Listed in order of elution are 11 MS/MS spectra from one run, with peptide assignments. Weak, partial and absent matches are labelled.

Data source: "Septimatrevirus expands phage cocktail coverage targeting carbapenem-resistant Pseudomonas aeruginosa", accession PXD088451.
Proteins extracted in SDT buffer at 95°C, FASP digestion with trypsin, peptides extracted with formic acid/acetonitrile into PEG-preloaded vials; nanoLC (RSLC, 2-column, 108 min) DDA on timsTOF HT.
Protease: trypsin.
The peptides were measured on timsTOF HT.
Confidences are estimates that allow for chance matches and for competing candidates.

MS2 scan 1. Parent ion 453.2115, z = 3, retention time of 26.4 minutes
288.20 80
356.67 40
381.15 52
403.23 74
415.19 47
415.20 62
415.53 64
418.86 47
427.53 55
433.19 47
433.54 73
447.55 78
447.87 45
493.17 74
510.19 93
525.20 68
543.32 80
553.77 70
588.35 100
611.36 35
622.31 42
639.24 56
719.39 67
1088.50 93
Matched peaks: y2 288.20 | b3 381.15 | y3 403.23 | b4-NH3 493.17 | b4 510.19 | int HEEE 525.20 | y8(2+) 553.77 | y4 588.35 | b5 639.24 | y5 719.39 | y8-H2O 1088.50
Possible identities:
1) NHEEEMK(+57.02)DLR | 75%
2) another sequence or form | 25%

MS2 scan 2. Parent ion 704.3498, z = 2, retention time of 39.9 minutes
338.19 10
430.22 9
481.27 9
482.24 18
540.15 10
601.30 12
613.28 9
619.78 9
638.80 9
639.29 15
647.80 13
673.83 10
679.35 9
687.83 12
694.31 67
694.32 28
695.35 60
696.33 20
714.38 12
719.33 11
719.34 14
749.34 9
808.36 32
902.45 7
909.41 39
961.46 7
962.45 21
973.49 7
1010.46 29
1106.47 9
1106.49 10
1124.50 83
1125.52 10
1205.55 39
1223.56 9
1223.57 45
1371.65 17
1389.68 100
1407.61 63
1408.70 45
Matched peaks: y2 338.19 | b5-H2O 481.27 | y4 482.24 | y12-H2O(2+) 638.80 | y12-NH3(2+) 639.29 | y12(2+) 647.80 | y6 694.31 | precursor-H2O(2+) 695.35 | b7 714.38 | y7 808.36 | y8 909.41 | y9 1010.46 | y10-H2O 1106.49 | y10 1124.50 | y11-H2O 1205.55 | y11 1223.56
Possible identities:
1) IAVNTTNPDGSYR | 99%

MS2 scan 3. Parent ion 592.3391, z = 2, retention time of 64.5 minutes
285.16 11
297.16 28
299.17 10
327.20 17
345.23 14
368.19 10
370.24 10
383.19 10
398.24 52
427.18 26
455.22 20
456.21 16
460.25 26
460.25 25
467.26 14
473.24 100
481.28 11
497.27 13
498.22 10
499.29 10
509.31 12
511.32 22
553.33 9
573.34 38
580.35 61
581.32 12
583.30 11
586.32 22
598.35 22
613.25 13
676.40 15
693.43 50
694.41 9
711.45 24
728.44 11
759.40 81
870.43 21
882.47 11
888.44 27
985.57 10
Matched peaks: int VNA 285.16 | int PAQ 297.16 | int NAI 299.17 | b3 327.20 | b4 398.24 | y5-H2O 455.22 | y5-NH3 456.21 | y5 473.24 | b5 511.32 | b6-H2O 580.35 | b6-NH3 581.32 | y6 586.32 | b6 598.35 | b7-H2O 693.43 | b7-NH3 694.41 | b7 711.45
Possible identities:
1) IVNAISLPAQSA | 90%

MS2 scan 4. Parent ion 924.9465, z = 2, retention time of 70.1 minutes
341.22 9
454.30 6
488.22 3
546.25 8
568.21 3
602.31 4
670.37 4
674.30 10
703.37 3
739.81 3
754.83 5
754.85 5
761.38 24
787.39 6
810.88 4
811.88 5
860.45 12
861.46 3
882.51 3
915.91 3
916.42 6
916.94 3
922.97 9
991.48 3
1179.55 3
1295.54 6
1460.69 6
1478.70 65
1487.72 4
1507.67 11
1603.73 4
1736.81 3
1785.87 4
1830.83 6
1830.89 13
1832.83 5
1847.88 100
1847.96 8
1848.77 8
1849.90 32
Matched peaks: b3 341.22 | b4 454.30 | y4 546.25 | b6 670.37 | y6 674.30 | y14(2+) 754.83 | y7 787.39 | precursor-NH3(2+) 916.42 | y15-H2O 1603.73
Possible identities:
1) LNILTN(+0.98)GGM(+15.99)MLGAC(+57.02)PNR | 55%
2) LNILTNGGMM(+15.99)LGAC(+57.02)PNR via the M+1 peak | 10%
3) LNILTNGGM(+15.99)MLGAC(+57.02)PNR via the M+1 peak | 5%
4) another sequence or form | 30%

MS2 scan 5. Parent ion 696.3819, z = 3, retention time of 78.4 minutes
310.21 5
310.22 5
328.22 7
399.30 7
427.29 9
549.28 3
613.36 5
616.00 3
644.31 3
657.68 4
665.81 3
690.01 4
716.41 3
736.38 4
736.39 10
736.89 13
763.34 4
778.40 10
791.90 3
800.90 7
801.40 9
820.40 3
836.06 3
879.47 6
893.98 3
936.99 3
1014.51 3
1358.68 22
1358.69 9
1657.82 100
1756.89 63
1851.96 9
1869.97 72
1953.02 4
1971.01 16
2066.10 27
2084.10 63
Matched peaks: b3-H2O 310.21 | b3 328.22 | a4 399.30 | b4 427.29 | y11-H2O(2+) 549.28 | b6 613.36 | y19(3+) 657.68 | y14(2+) 736.38 | y8 778.40 | y15-H2O(2+) 791.90 | y15(2+) 800.90 | y15(2+) M+1 801.40 | y16-H2O(2+) 820.40 | y10 1014.51 | y13 1358.68 | y16 1657.82 | y17 1756.89 | y18-H2O 1851.96 | y18 1869.97 | y19-H2O 1953.02 | y19 1971.01 | precursor 2084.10
Possible identities:
1) LTLVGEIGWTHVGGLESTSK via the M+3 peak | 90%

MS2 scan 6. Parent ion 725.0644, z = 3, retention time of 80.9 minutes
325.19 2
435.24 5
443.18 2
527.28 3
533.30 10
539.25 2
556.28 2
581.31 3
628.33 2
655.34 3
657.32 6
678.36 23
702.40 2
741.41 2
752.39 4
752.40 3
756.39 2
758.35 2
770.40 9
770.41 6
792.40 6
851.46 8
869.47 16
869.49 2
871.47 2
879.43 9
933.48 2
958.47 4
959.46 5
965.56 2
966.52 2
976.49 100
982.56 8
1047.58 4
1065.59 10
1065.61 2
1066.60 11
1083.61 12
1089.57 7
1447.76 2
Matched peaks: b3-H2O 325.19 | y5 581.31 | b6 657.32 | y6 678.36 | b7-H2O 752.40 | b7 770.41 | y7 792.40 | b8-H2O 851.46 | b8 869.47 | y8 879.43 | y9-H2O 958.47 | y9-NH3 959.46 | y9 976.49 | b9 982.56 | b10-H2O 1065.59 | b10-H2O M+1 1066.60 | b10 1083.61 | y10 1089.57
Possible identities:
1) LTQGQELVLTLPSNPTTGFR via the M+1 peak | 99%

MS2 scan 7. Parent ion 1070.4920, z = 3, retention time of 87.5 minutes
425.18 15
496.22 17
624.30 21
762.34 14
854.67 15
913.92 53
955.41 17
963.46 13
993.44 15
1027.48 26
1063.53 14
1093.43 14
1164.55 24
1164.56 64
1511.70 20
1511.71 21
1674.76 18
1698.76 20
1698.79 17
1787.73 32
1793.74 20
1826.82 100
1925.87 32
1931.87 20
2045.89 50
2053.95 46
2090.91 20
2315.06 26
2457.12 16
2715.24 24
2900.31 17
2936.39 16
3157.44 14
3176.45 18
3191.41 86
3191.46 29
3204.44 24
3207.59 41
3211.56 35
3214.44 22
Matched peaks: b3 425.18 | b4 496.22 | y6 624.30 | y17(2+) 913.92 | y19(2+) 1027.48 | y11 1164.55 | b13 1511.70 | b14 1674.76 | y15 1698.76 | y17 1826.82 | b16 1931.87 | b17 2045.89 | y19 2053.95 | b21 2457.12
Possible identities:
1) YNFAPDWYVQVGAYEQNPSNLETGN(+0.98)GFK | 85%
2) another sequence or form | 15%

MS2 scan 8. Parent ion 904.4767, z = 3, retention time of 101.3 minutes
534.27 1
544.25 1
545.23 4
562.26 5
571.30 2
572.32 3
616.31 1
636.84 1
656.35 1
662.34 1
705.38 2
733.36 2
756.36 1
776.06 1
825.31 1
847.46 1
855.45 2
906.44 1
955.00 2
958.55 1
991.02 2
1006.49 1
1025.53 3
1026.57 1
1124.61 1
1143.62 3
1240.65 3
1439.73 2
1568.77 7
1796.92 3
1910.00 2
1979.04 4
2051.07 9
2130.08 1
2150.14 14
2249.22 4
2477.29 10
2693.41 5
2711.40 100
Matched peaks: a6 534.27 | b6-H2O 544.25 | b6-NH3 545.23 | b6 562.26 | y11(2+) 572.32 | y12(2+) 636.84 | y18(2+) 955.00 | y11 1143.62 | b15 1439.73 | b16 1568.77 | y20 2051.07 | y21 2150.14 | y22 2249.22 | y25 2477.29 | precursor 2711.40
Possible identities:
1) SFGGNVVAAISHLGEEPSIN(+0.98)DLIGSVK | 55%
2) another sequence or form | 45%

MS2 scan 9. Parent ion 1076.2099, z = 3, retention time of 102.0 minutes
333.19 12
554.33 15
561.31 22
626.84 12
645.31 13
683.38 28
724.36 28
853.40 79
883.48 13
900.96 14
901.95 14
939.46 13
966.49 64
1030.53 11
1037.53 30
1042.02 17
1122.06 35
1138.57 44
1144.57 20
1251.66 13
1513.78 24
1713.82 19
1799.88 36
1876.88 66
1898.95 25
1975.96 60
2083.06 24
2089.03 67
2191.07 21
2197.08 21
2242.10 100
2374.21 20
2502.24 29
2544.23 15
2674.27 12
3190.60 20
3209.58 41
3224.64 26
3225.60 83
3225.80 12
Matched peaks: y3 333.19 | b7 554.33 | y5 561.31 | b8 683.38 | y6 724.36 | y7 853.40 | b10 883.48 | y8 966.49 | b11 1030.53 | y9 1037.53 | y19(2+) 1042.02 | y10 1138.57 | b12 1144.57 | y11 1251.66 | y13 1513.78 | b18 1713.82 | y16 1799.88 | b19 1876.88 | y17 1898.95 | b20 1975.96 | y19 2083.06 | b21 2089.03 | y20 2197.08 | b24 2374.21 | y23 2544.23
Possible identities:
1) VAGGVAVESLM(+15.99)NPSVN(+0.98)GNYVITALEYDLASR | 80%
2) VAGGVAVESLM(+15.99)NPSVNGN(+0.98)YVITALEYDLASR | 15%

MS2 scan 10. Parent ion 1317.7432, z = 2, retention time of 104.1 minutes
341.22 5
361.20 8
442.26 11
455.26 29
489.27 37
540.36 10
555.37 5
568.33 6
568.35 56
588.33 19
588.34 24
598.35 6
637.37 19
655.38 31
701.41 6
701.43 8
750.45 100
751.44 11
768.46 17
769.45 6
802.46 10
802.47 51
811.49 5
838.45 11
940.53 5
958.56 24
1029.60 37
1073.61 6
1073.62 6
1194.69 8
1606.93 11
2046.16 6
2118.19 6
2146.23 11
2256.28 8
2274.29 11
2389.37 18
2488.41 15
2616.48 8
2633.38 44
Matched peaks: int IVQ 341.22 | y3 361.20 | b4 455.26 | y4 489.27 | a5 540.36 | b5 568.35 | y5 588.34 | b6-H2O 637.37 | b6 655.38 | y6 701.41 | b7-H2O 750.45 | b7-NH3 751.44 | b7 768.46 | y7 802.47 | y9-H2O 940.53 | y9 958.56 | y10 1029.60 | b22 2146.23 | b23-H2O 2256.28 | b23 2274.29 | b25 2488.41
Possible identities:
1) (+57.02)-IVNAISLPAQSAGNLVAGVTIVQLTQ | 30%
2) another sequence or form | 70%

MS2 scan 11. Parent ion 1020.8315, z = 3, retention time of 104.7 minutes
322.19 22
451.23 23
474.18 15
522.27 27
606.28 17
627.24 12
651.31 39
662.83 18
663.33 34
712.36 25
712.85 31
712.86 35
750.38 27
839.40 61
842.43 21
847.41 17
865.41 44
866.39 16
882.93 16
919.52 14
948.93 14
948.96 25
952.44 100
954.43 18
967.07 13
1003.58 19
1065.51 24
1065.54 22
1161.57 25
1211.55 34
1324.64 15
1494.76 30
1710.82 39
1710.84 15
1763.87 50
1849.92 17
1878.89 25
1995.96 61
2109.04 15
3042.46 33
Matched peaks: y2 322.19 | y3 451.23 | y4 522.27 | b5 627.24 | y5 651.31 | y6 750.38 | b7 839.40 | y7-H2O 847.41 | y7 865.41 | y8 952.44 | b8 954.43 | y9 1065.51 | b11 1211.55 | b12 1324.64 | b14 1494.76 | b16 1710.82 | b17-H2O 1763.87 | y17 1849.92 | b18-H2O 1878.89 | b19 1995.96 | b20 2109.04
Possible identities:
1) AN(+0.98)YNYIVDTGVIVADTADVLSDVEAEFR | 50%
2) ANYN(+0.98)YIVDTGVIVADTADVLSDVEAEFR | 45%